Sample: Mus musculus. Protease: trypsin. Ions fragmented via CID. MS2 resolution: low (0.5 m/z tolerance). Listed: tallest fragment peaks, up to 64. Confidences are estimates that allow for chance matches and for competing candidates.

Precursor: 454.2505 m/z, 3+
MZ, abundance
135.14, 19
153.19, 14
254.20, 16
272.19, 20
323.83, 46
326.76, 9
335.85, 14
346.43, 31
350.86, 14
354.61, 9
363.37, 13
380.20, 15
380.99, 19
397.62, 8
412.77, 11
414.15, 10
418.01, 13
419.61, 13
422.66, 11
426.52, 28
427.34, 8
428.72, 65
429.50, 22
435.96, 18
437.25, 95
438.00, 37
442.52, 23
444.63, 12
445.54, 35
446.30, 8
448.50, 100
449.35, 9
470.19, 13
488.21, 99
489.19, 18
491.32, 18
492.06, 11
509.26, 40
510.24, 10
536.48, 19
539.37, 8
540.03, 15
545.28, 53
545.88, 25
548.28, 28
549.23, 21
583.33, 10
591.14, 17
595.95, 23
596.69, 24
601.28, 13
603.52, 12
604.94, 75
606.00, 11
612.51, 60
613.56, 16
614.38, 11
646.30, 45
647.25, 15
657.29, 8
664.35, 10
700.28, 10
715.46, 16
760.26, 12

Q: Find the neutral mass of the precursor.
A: Mass (neutral) 1359.730 Da, computed as (m/z − 1.00728) × 3.

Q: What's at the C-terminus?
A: Lysine, K.

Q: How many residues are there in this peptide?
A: Number of residues: 11.

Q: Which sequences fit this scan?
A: HK(+6.02)TDLNHENLK(+6.02), probability 0.99

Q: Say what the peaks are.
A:
153.19 → y1
380.20 → y3
509.26 → y4
646.30 → y5
323.83 → y5²⁺
760.26 → y6
380.99 → y6²⁺
437.25 → y7²⁺
545.28 → y9²⁺
612.51 → y10²⁺
272.19 → b2
488.21 → b4
601.28 → b5
715.46 → b6
548.28 → b9²⁺
604.94 → b10²⁺
470.19 → b4-H2O
254.20 → b2-H2O or y6³⁺
491.32 → b8²⁺ or y4-H2O
448.50 → prec-H2O³⁺
489.19 → b4+i
510.24 → y4+i
647.25 → y5+i

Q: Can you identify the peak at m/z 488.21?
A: m/z 488.21 is b4: the first 4 residues (HKTD), charge 1+.

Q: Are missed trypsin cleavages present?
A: Missed sites: 0.

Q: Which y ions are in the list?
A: y1, y3, y4, y5, y6, y7, y9 and y10.

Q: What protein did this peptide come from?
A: Creatine kinase M-type (Ckm, P07310), residues 106 to 116.